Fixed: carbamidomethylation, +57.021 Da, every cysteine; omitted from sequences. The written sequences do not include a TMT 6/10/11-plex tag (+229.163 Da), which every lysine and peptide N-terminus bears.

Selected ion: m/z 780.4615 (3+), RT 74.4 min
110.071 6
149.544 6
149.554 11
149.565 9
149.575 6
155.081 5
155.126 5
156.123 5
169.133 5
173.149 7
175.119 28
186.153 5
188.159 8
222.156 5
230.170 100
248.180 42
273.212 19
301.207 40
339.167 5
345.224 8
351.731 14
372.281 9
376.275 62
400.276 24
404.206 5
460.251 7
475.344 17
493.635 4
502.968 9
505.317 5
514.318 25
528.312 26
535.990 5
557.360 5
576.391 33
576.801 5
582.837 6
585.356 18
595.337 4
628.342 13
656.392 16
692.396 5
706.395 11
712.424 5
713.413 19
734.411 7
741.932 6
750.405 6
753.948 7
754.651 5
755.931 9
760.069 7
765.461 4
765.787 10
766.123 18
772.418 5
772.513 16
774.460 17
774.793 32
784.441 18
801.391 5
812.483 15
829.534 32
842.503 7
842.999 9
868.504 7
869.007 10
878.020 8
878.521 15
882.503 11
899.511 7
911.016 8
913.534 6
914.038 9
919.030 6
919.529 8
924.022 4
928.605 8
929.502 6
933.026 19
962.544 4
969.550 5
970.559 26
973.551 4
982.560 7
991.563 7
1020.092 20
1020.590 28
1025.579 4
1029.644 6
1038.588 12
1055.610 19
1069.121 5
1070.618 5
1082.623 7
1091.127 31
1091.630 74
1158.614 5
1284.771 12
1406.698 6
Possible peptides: {"AVNAAGVSRPSATVGPVTVK": "confident, 99%"}
Modified residues: only the fixed ones
Theoretical neutral mass: 2338.3738 Da
Matched intensity: 62%
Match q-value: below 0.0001
Measured neutral mass: 2338.363 Da
Residues whose order the peaks leave open: P10-A12, P16-V17
Annotated peaks: 376.275 y1, 475.344 y2, 576.391 y3, 772.513 y5, 829.534 y6, 928.605 y7, 1029.644 y8, 1284.771 y11, 842.503 y15(2+), 878.020 y16(2+), 913.534 y17(2+), 970.559 y18(2+), 1020.092 y19(2+), 301.207 b1, 400.276 b2, 514.318 b3, 585.356 b4, 656.392 b5, 713.413 b6, 812.483 b7, 899.511 b8, 1055.610 b9, 528.312 b9(2+), 706.395 b13(2+), 755.931 b14(2+), 784.441 b15(2+), 882.503 b17(2+), 933.026 b18(2+), 982.560 b19(2+), 712.424 y12-NH3(2+), 869.007 y16-H2O(2+), 1038.588 b9-NH3, 924.022 b18-H2O(2+), 973.551 b19-H2O(2+), 273.212 a1, 372.281 a2, 557.360 a4, 774.460 precursor-H2O(3+), 774.793 precursor-NH3(3+), 155.081 GP internal, 230.170 whole tag, 842.999 y15(2+)+i, 878.521 y16(2+)+i, 914.038 y17(2+)+i, 1020.590 y19(2+)+i

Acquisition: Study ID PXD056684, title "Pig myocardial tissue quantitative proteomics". Taxonomy: Sus scrofa domesticus. Experimental condition: strain: Large White; material: myocardial tissue. enzyme=trypsin. Recorded with HCD fragmentation (instrument: Orbitrap Fusion).